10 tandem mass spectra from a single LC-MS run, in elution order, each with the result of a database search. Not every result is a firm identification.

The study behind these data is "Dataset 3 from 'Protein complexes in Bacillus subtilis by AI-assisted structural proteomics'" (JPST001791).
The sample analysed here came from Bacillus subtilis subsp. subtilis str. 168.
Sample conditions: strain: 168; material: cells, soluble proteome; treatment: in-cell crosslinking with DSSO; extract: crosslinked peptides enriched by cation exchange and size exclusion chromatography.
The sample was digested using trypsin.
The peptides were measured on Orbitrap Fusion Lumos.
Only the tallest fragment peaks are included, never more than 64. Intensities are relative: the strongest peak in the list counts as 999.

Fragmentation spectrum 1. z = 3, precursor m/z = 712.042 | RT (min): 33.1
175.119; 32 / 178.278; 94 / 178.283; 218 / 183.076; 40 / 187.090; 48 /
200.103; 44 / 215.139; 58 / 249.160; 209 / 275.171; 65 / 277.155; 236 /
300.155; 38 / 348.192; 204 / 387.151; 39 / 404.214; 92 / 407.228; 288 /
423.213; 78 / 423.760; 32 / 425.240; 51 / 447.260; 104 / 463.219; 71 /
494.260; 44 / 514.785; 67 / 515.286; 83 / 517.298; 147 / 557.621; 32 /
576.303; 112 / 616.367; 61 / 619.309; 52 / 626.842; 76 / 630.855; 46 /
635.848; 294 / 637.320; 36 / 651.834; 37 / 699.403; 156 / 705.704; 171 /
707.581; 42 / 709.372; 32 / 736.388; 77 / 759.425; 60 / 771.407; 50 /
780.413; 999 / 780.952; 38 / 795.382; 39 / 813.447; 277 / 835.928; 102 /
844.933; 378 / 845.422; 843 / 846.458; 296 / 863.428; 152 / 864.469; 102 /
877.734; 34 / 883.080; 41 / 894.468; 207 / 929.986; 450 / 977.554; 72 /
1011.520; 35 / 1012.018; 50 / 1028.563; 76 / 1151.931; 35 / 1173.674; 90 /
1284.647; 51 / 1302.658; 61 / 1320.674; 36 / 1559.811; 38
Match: no reliable match

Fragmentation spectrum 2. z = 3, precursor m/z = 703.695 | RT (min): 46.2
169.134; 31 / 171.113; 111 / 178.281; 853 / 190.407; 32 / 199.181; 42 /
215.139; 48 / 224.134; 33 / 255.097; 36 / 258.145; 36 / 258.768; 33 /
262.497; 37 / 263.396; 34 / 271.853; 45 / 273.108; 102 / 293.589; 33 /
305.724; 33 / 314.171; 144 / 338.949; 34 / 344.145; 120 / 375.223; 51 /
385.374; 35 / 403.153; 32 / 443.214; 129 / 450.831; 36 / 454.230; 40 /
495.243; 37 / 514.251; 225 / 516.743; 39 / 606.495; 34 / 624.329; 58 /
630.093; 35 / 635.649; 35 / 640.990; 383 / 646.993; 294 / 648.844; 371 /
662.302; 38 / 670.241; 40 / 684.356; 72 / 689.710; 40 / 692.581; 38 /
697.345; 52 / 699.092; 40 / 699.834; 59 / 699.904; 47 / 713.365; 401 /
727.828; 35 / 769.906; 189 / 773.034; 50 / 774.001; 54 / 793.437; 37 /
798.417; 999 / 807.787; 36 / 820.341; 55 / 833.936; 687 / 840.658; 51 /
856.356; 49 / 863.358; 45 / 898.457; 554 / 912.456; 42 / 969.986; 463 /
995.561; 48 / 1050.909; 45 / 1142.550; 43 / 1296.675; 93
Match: none found

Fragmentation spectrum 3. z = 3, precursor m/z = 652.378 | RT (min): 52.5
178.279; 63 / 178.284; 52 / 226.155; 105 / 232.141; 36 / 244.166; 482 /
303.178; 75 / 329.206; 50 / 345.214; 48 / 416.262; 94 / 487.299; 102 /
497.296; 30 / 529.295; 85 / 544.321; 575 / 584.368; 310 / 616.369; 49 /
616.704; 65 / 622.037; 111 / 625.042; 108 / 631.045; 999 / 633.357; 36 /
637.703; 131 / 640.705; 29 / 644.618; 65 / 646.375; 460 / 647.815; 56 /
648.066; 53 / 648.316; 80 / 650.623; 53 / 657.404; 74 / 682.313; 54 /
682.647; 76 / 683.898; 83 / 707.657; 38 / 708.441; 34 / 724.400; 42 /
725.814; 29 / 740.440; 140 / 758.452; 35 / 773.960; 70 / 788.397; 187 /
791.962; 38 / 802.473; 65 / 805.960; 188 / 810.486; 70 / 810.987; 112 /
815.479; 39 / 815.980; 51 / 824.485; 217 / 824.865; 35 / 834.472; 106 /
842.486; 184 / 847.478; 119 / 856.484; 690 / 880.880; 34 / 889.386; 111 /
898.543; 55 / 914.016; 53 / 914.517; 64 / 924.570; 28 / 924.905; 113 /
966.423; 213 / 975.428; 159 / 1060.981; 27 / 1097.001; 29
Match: M[Oxidation]LLREEIRPLVIMTPK
Match confidence: highly likely
Peak labels:
- 631.045: precursor-CH4SO+++
- 856.484: b14++
- 244.166: y2
- 646.375: precursor-H2O+++
- 584.368: y10++
- 805.960: b13++
- 788.397: b6
- 740.440: b12++
- 847.478: b14-H2O++
- 226.155: y2-H2O
- 529.295: b8++
- 683.898: b11++
- 898.543: y8
- 345.214: y3
- 724.400: b6-CH4SO

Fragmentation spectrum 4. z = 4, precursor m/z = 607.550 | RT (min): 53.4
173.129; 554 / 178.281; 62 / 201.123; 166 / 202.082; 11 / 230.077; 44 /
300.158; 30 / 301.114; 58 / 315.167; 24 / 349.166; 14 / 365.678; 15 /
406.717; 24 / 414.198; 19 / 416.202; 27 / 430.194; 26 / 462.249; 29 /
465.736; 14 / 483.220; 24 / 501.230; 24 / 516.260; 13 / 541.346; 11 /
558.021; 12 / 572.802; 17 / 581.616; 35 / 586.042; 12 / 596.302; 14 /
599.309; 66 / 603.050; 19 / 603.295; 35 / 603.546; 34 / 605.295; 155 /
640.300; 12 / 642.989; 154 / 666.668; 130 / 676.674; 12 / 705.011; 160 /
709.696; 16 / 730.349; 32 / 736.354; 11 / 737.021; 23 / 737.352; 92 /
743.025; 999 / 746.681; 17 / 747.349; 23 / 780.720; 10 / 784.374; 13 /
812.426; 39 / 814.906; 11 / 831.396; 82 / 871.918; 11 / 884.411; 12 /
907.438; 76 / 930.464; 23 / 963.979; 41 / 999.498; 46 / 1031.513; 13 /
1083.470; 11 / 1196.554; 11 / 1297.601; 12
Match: SINDAIADRPDDLTVTMHIC[+71.0371]R
Match confidence: highly likely
Peak labels:
- 743.025: y19+++
- 173.129: a2
- 201.123: b2
- 705.011: y18+++
- 605.295: y15+++
- 642.989: y16+++
- 666.668: y17+++
- 831.396: y6
- 907.438: y15++
- 599.309: y4
- 301.114: internal NDA
- 999.498: y17++
- 230.077: internal ND
- 963.979: y16++
- 581.616: y14+++
- 603.295: precursor-NH3++++
- 603.546: precursor-NH3++++ isotope
- 730.349: y5
- 300.158: y4++
- 462.249: y3
- 416.202: y6++
- 430.194: b4
- 315.167: b3
- 501.230: b5
- 483.220: b5-H2O
- 930.464: y7
- 414.198: internal INDA
- 603.050: precursor-H2O++++
- 572.802: y9++
- 365.678: y5++
- 465.736: y7++
- 349.166: y2
- 596.302: b6-H2O
- 516.260: y8++
- 1031.513: y8
- 871.918: y14++
- 202.082: internal ND-CO
- 736.354: y12++
- 780.720: y20+++

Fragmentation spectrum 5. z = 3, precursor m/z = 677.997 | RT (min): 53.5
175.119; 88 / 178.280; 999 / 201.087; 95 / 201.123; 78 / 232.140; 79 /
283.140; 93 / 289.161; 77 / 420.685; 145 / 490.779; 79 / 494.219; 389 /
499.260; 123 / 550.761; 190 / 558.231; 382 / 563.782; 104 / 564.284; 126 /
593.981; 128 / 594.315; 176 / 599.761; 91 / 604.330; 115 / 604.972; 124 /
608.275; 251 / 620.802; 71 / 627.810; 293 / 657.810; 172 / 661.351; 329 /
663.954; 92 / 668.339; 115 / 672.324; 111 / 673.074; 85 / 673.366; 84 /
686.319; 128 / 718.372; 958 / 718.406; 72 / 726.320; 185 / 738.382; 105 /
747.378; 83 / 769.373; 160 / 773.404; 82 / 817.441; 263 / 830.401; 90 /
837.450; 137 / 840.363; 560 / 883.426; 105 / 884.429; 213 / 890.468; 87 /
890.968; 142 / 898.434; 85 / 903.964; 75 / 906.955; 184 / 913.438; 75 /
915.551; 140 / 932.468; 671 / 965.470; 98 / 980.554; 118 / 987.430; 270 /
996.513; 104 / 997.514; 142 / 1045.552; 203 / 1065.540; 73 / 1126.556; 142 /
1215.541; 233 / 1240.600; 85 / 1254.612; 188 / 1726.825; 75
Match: no peptide assigned

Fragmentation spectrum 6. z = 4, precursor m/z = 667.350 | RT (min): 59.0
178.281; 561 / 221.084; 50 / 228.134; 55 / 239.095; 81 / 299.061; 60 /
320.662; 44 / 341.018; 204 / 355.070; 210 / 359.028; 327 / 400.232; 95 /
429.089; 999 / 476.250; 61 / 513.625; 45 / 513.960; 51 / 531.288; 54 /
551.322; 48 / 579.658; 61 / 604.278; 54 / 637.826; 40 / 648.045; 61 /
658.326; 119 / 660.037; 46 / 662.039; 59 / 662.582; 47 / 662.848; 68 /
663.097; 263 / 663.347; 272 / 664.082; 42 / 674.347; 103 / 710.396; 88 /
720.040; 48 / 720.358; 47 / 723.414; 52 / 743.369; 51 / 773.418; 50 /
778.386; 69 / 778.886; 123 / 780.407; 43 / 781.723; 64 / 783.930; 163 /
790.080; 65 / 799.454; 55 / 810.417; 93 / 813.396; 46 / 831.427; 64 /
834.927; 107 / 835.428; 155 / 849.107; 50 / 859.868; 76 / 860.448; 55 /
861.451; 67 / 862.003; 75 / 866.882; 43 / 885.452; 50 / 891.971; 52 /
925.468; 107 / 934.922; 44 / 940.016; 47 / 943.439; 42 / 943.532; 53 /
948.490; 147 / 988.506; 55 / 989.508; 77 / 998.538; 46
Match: RNTANTLNIIAC[+71.0371]ENMIGGSSFLKK
Match confidence: about even
Peak labels:
- 663.347: precursor-NH3++++ isotope
- 663.097: precursor-NH3++++
- 835.428: y15++ isotope
- 948.490: y17++
- 778.886: y14++ isotope
- 658.326: b6
- 834.927: y15++
- 778.386: y14++
- 662.848: precursor-H2O++++
- 885.452: b8
- 998.538: b9
- 320.662: b6-H2O++

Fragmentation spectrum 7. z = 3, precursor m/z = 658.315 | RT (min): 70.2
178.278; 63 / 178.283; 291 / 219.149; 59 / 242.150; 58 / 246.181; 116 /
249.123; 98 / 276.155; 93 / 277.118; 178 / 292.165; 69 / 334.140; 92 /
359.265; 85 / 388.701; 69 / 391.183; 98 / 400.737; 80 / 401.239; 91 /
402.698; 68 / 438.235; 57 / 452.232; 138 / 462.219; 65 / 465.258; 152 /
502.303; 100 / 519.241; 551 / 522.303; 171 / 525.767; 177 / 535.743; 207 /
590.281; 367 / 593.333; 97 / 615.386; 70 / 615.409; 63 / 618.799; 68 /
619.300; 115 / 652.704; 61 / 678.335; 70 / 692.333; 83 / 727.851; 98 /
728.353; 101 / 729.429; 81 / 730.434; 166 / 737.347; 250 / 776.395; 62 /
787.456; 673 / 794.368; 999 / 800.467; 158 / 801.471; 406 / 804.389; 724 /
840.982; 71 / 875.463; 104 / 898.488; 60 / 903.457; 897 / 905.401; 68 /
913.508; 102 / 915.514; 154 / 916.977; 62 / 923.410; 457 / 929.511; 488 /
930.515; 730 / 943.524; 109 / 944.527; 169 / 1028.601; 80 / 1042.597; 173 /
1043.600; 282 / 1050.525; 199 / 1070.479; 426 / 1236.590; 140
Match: unidentified

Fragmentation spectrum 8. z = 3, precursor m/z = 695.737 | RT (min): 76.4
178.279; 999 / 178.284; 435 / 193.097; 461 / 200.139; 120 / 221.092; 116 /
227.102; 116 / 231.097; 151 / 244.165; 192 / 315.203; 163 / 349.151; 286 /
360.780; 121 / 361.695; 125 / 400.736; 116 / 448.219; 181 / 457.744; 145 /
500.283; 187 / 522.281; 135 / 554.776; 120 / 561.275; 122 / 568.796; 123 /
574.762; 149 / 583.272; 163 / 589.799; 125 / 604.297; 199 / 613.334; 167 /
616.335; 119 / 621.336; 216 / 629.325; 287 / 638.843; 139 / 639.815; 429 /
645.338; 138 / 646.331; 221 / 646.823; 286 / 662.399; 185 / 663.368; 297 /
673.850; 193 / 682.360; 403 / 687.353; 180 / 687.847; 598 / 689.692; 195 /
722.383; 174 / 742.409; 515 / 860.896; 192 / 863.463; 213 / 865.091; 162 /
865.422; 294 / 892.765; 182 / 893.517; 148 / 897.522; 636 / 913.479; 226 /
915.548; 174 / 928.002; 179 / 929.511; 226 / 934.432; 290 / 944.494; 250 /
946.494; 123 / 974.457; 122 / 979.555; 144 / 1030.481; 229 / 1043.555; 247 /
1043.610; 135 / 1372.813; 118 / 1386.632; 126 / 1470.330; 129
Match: no confident match
Some peaks fit a peptide that may have been co-isolated: LREVM[Oxidation]IEGVLSVLEGQAPK/3 at m/z 695.39, with y2 244.165, y3 315.203, y5 500.283, y6 629.325, b5 645.338, y7 742.409, b9 1043.555

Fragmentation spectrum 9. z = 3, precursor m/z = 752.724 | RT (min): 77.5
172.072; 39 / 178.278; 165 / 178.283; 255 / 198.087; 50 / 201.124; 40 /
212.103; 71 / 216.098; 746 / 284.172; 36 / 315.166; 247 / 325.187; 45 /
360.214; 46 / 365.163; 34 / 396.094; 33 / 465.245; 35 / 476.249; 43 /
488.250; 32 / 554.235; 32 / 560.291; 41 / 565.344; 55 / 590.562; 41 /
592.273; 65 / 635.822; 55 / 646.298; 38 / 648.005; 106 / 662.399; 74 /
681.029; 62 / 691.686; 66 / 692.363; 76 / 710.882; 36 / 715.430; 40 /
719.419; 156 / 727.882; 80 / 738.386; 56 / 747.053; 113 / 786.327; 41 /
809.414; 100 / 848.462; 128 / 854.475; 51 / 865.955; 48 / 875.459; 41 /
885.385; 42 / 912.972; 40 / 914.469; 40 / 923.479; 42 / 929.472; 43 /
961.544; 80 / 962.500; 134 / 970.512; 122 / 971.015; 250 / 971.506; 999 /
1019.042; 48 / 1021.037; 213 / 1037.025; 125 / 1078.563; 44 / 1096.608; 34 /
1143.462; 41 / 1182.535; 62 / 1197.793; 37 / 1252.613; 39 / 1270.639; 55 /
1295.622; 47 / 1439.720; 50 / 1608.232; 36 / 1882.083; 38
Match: no reliable match

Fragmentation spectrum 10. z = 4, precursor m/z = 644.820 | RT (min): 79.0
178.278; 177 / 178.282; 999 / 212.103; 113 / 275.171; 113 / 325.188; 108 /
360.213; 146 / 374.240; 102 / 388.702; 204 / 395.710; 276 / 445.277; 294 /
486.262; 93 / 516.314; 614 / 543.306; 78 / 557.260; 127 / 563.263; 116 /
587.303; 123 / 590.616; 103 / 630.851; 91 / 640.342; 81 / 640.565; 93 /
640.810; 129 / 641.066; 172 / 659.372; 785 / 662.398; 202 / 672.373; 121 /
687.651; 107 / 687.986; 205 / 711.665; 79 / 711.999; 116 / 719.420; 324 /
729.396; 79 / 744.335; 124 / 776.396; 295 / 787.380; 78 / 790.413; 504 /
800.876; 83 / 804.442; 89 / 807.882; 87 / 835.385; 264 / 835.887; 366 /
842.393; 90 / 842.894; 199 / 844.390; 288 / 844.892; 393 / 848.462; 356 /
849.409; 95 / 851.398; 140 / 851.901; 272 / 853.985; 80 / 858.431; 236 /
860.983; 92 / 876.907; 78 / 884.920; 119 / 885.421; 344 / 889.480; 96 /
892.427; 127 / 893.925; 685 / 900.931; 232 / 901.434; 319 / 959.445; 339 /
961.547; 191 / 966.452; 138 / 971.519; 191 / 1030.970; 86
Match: unassigned